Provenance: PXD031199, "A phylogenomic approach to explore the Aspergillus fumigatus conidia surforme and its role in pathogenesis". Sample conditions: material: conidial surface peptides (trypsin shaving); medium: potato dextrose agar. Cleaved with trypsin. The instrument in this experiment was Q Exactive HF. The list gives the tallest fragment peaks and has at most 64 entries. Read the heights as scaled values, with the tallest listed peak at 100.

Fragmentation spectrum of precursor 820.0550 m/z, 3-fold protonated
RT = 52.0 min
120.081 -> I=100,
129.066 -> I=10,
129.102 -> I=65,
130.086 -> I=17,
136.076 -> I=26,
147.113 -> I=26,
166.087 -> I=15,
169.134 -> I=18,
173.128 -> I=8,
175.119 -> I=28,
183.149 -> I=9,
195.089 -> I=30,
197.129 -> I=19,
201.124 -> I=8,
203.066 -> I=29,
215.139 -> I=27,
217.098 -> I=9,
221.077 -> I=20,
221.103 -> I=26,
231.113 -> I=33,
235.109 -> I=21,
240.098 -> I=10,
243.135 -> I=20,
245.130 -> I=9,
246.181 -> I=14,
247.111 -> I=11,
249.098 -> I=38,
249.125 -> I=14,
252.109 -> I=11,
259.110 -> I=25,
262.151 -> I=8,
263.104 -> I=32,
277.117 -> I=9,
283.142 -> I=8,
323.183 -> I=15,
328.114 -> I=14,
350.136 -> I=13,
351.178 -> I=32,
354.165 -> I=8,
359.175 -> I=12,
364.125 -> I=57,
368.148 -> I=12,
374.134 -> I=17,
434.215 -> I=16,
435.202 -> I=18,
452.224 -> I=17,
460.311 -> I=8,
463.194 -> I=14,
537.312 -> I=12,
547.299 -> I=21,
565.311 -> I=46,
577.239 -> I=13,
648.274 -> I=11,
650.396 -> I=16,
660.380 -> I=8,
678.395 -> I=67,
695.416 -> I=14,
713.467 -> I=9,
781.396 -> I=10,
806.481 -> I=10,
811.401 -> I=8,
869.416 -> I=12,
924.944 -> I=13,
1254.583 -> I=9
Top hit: HGGVTLIKGPSGNDGGNSAEIEFDS [0.90]
Formula: C103H160N30O40
Calculated mass: 2457.1408 Da
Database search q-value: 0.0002
Precursor neutral mass: 2457.143 Da
Peptide ends: one end was not made by the enzyme
Order taken from the database: H1-G2, G9-N17, S18-E20, I21-E22, D24-S25
Peak identities: 120.081 immonium F, 195.089 b2, 203.066 y2-18, 221.077 y2, 252.109 b3, 323.183 a4, 350.136 y3-18, 351.178 b4, 368.148 y3, 374.134 int(SGND), 434.215 b5-18, 452.224 b5, 537.312 a6, 547.299 b6-18, 565.311 b6, 650.396 a7, 660.380 b7-18, 678.395 b7, 781.396 b17^2, 806.481 b8, 924.944 b20^2